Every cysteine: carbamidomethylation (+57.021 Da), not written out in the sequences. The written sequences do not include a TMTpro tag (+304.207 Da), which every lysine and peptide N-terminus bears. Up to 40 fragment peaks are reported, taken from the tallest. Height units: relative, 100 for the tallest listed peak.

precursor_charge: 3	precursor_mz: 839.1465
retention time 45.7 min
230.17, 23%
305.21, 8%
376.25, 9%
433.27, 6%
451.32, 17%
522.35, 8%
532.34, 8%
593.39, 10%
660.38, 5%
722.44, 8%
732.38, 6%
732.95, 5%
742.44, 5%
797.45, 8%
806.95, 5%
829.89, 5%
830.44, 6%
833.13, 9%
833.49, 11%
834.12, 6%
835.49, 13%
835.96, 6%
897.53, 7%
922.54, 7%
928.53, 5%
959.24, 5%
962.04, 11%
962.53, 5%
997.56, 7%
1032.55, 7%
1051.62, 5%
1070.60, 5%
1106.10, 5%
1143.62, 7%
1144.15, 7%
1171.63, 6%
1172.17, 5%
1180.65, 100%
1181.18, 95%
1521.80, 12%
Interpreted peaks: 451.32 y1, 835.49 y10++, 962.04 b13++, 833.49 precursor-NH3+++, 593.39 y3, 376.25 b1, 522.35 y2, 797.45 b10++, 532.34 b3, 722.44 y4, 305.21 intact tag, 997.56 b14++, 922.54 y6, 897.53 b12++, 1032.55 b8, 433.27 b2, 928.53 y12++, 1070.60 y15++, 732.95 b9++
First choice: AGVQSVGEKESLEAAK [firm, 99%]
Mods: only the fixed ones | Elemental formula: C91[13C]21H190N22[15N]6O35 | Explained intensity: 33% | Bond coverage: 12 of 15 | Protein match: Zinc finger CCCH domain-containing protein 18 (ZC3H18, Q86VM9) | Residues: 169-184 | Organism: Homo sapiens

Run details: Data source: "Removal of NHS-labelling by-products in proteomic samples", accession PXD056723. Species in the dataset: Homo sapiens and Bos taurus. The sample: strain: Expi293; material: cell line tryptic peptides; treatment: Tris quench. Cleavage enzyme: trypsin. Acquisition details: instrument Orbitrap Ascend, fragmentation HCD.